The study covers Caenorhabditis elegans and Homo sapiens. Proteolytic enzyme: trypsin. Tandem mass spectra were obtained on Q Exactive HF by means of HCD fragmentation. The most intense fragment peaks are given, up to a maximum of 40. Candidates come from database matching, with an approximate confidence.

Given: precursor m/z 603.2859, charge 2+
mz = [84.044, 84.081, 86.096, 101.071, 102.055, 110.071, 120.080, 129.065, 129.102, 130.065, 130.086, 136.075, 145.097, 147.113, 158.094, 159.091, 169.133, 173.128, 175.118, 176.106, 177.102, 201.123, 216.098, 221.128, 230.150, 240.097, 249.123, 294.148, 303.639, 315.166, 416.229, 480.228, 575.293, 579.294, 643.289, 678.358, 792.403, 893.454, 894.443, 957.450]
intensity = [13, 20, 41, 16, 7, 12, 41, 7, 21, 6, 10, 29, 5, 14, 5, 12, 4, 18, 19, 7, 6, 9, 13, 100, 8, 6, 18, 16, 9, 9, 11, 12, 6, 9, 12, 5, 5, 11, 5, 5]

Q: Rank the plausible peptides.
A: TFTNVYWM[+15.9949]K, probability 0.99

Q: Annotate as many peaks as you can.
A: K-NH3 immonium (84.081); F immonium (120.080); y1-H2O (129.102); y1-NH3 (130.086); Y immonium (136.075); y1 (147.113); W immonium (159.091); internal-TN (216.098); a2 (221.128); y2-CH4SO (230.150); b2 (249.123); y2 (294.148); internal-TNV (315.166); y3-CH4SO (416.229); y3 (480.228); y4-CH4SO (579.294); y4 (643.289); y5-CH4SO (678.358); y6-CH4SO (792.403); y7-CH4SO (893.454); y7 (957.450)

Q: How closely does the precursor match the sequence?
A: The calculated m/z is 603.2866, so the error is -1.2 ppm.

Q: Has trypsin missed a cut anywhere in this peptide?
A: None were missed.

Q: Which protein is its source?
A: Peptide deformylase, mitochondrial (PDF, Q9HBH1, Homo sapiens), residues 232 to 240.

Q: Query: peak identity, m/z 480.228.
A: The ion y3 accounts for m/z 480.228: the last 3 residues (WMK), charge 1+.